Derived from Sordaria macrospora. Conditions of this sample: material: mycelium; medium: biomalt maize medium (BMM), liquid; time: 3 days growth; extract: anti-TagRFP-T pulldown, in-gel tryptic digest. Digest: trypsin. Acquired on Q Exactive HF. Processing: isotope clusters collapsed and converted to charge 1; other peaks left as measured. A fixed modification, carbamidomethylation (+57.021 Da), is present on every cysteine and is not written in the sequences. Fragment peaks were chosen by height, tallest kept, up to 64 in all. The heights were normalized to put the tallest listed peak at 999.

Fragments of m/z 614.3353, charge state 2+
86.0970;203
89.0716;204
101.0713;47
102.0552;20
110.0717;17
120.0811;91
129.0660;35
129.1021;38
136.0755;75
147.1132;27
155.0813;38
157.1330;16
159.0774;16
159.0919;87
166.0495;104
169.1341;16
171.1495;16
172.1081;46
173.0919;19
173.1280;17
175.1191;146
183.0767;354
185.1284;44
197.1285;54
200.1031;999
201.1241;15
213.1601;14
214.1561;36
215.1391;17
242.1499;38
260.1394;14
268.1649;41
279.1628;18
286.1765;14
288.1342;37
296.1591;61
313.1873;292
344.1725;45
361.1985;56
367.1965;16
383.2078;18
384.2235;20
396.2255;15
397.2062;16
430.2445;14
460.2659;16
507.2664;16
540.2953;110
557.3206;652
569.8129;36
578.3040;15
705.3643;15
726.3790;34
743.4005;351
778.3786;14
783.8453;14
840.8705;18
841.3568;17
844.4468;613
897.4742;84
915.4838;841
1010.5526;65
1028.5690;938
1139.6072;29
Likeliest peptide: AQLATWPVWR, near certain
Molecular formula: C59H86N16O13
Calculated mass: 1226.6560 Da
Mass error: +0.0 ppm
Matched intensity: 88%
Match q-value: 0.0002
Taxon: Sordaria macrospora
Explained peaks: 175.1191 -> y1 +R, 361.1985 -> y2 +W, 460.2659 -> y3 +V, 557.3206 -> y4 +P, 743.4005 -> y5 +W, 844.4468 -> y6 +T, 915.4838 -> y7 +A, 1028.5690 -> y8 +L, 200.1031 -> b2 +AQ, 313.1873 -> b3 +L, 384.2235 -> b4 +A, 344.1725 -> y2-NH3, 540.2953 -> y4-NH3, 726.3790 -> y5-NH3, 897.4742 -> y7-H2O, 1010.5526 -> y8-H2O, 1139.6072 -> y9-NH3, 569.8129 -> y9-H2O²⁺, 183.0767 -> b2-NH3, 296.1591 -> b3-NH3, 367.1965 -> b4-NH3, 172.1081 -> a2, 155.0813 -> int AT-H2O, 157.1330 -> int LA-CO, 169.1341 -> int PV-CO, 173.0919 -> int AT, 185.1284 -> int LA, 197.1285 -> int PV, 214.1561 -> int QL-CO, 242.1499 -> int QL, 260.1394 -> int TW-CO, 268.1649 -> int LAT-H2O, 286.1765 -> int LAT, 288.1342 -> int TW, 383.2078 -> int WPV, 86.0970 -> immonium L/I, 101.0713 -> immonium Q, 159.0919 -> immonium W